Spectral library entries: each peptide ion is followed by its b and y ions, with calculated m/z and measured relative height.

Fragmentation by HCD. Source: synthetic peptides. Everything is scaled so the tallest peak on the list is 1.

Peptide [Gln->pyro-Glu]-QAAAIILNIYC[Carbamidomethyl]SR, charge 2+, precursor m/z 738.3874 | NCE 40
175.119=0.16 [y1] 183.076=0.02 [b2] 254.114=0.36 [b3] 262.151=0.06 [y2]
325.151=1.00 [b4] 422.182=0.10 [y3] 438.235=0.39 [b5] 551.319=0.06 [b6]
585.245=0.23 [y4] 698.329=0.13 [y5] 812.372=0.35 [y6] 925.456=0.57 [y7]
1038.540=0.54 [y8] 1151.624=0.08 [y9]

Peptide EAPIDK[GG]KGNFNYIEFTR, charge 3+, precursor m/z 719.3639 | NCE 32
175.119=0.13 [y1] 201.087=0.14 [b2] 276.167=0.09 [y2] 298.140=0.02 [b3]
423.235=0.34 [y3] 534.278=0.06 [b9++] 552.278=0.97 [y4] 665.362=1.00 [y5]
694.852=0.19 [y11++] 815.920=0.26 [y12++] 828.425=0.74 [y6] 873.434=0.45 [y13++]
929.976=0.20 [y14++] 942.468=0.42 [y7] 978.502=0.43 [y15++] 1089.536=0.17 [y8]
1203.579=0.08 [y9] 1260.601=0.37 [y10] 1388.696=0.12 [y11]

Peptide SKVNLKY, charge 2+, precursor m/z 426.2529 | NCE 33
182.081=1.00 [y1] 216.134=0.74 [b2] 310.176=0.86 [y2] 315.203=0.30 [b3]
335.716=0.02 [b6++] 382.737=0.17 [y6++] 423.260=0.23 [y3] 429.246=0.18 [b4]
537.303=0.30 [y4] 542.330=0.30 [b5] 636.372=0.60 [y5] 670.425=0.09 [b6]
764.466=0.02 [y6]

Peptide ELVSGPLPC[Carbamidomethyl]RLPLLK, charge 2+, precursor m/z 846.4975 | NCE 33
147.113=0.42 [y1] 243.134=1.00 [b2] 260.197=0.45 [y2] 342.202=0.16 [b3]
373.281=0.04 [y3] 429.234=0.04 [b4] 470.334=0.41 [y4] 486.256=0.05 [b5]
498.805=0.16 [y8++] 583.309=0.03 [b6] 583.418=0.05 [y5] 603.873=0.12 [y10++]
611.834=0.06 [b11++] 632.384=0.16 [y11++] 660.361=0.03 [b12++] 675.900=0.32 [y12++]
696.393=0.07 [b7] 725.434=0.24 [y13++] 739.519=0.06 [y6] 781.976=0.07 [y14++]
899.549=0.06 [y7] 996.602=0.95 [y8] 1206.739=0.46 [y10] 1222.661=0.23 [b11]
1263.761=0.36 [y11] 1350.793=0.67 [y12] 1432.798=0.23 [b13] 1449.861=0.11 [y13]
1545.882=0.13 [b14]

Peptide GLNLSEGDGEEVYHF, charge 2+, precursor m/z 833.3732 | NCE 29
171.113=0.06 [b2] 285.156=0.77 [b3] 303.145=0.27 [y2] 398.240=0.11 [b4]
466.208=0.19 [y3] 485.272=0.10 [b5] 565.277=0.07 [y4] 694.320=0.10 [y5]
786.363=0.07 [b8] 880.384=0.22 [y7] 995.411=0.10 [y8] 1052.432=0.64 [y9]
1181.475=0.40 [y10] 1268.507=1.00 [y11] 1381.591=0.11 [y12]

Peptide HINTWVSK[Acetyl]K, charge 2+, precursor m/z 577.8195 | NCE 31
147.113=0.43 [y1] 251.150=0.67 [b2] 317.218=0.28 [y2] 365.193=0.06 [b3]
404.250=0.54 [y3] 466.241=0.07 [b4] 503.319=0.20 [y4] 652.320=0.16 [b5]
689.398=0.15 [y5] 751.389=0.23 [b6] 790.446=0.21 [y6] 838.421=0.09 [b7]
904.489=1.00 [y7] 1008.526=0.06 [b8] 1017.573=0.39 [y8]

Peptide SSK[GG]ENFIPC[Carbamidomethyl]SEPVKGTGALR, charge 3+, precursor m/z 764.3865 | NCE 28
175.119=0.02 [y1] 351.716=0.01 [y7++] 417.209=0.08 [b3] 449.777=0.07 [y9++]
546.252=0.05 [b4] 557.814=0.02 [y11++] 574.331=0.06 [y6] 637.830=0.03 [y12++]
660.295=0.02 [b5] 686.356=1.00 [y13++] 702.426=0.04 [y7] 742.898=0.22 [y14++]
807.363=0.05 [b6] 816.432=0.09 [y15++] 873.454=0.16 [y16++] 898.547=0.12 [y9]
920.447=0.09 [b7] 937.975=0.19 [y17++] 1027.589=0.02 [y10] 1059.020=0.01 [b19++]
1114.621=0.04 [y11] 1274.652=0.02 [y12] 1371.705=0.16 [y13]